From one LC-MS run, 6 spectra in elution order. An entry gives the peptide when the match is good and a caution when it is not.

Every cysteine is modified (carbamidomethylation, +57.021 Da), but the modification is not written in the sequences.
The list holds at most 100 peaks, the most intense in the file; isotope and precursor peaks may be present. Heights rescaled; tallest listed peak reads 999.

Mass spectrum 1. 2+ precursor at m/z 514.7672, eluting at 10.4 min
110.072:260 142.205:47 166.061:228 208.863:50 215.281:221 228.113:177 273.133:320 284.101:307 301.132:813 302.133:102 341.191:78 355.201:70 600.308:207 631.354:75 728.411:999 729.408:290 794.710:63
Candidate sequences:
* YHPSRPSGK	0.90
Mods: none
Fragment ions:
y6 631.354
y7 728.411
b2 301.132
a2 273.133
int PSR 341.191
imm(H) 110.072
b2 M+1 302.133
y7 M+1 729.408

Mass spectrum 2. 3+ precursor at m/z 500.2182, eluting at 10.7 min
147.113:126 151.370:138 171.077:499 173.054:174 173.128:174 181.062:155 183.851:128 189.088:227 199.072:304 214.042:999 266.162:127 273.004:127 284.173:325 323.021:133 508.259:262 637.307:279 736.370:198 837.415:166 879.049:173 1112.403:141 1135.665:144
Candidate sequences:
* ESDGDGTTVESHHK	0.90
Mods: none
Fragment ions:
y1 147.113
y2 284.173
y4 508.259
y5 637.307
y6 736.370
y7 837.415
y2-18 266.162
b2-18 199.072
a2 189.088

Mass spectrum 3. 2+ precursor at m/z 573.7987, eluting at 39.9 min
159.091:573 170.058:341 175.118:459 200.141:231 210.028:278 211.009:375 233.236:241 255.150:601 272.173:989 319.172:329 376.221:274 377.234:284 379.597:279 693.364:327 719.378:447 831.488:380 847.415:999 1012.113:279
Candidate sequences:
* WIQALSEGSR	0.90
Mods: none
Fragment ions:
y1 175.118
y3 319.172
y7 719.378
y8 847.415
a2 272.173
imm(W) 159.091

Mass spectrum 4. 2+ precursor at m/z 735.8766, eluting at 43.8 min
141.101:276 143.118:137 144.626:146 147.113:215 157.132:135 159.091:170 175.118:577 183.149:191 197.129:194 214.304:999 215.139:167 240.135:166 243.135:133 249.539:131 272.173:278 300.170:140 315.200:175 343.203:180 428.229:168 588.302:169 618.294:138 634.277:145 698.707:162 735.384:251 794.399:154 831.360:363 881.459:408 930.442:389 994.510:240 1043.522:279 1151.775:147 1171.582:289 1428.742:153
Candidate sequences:
* LWQIVNENNANR	0.90
Mods: none
Fragment ions:
y1 175.118
y7 831.360
y8 930.442
y9 1043.522
y10 1171.582
b2 300.170
b3 428.229
a2 272.173
imm(W) 159.091

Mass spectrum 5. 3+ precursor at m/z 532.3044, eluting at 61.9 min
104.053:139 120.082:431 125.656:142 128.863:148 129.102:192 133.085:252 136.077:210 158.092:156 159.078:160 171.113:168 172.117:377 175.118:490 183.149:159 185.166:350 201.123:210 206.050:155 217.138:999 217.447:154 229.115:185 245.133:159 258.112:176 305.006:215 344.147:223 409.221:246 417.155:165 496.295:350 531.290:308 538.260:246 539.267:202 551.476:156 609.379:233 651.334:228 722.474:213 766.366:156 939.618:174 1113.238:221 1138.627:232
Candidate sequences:
* MILVDSDVLIAHLR	0.90
Mods: none
Fragment ions:
y1 175.118
y4 496.295
y5 609.379
y6 722.474
y10 1138.627
b2 245.133
y1-17 158.092
a2 217.138
imm(M) 104.053

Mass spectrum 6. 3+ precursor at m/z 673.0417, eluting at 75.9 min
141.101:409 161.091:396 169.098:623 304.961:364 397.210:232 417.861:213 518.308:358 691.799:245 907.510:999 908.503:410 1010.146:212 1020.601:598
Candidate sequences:
* TSPALDLDALIGGFKPVFR	0.60
Fragment ions:
y4 518.308
y8 907.510
y9 1020.601
a2 161.091
int PA-28 141.101
int PA 169.098
int PALD 397.210

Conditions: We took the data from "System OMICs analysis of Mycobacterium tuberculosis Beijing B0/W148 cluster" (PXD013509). Biological source: Mycobacterium tuberculosis. Conditions of this sample: material: cells; medium: Middlebrook 7H9 with OADC; extract: whole-cell lysate, in-gel trypsin digest. Enzymatic digestion was performed using trypsin. For these measurements the instrument was Q Exactive.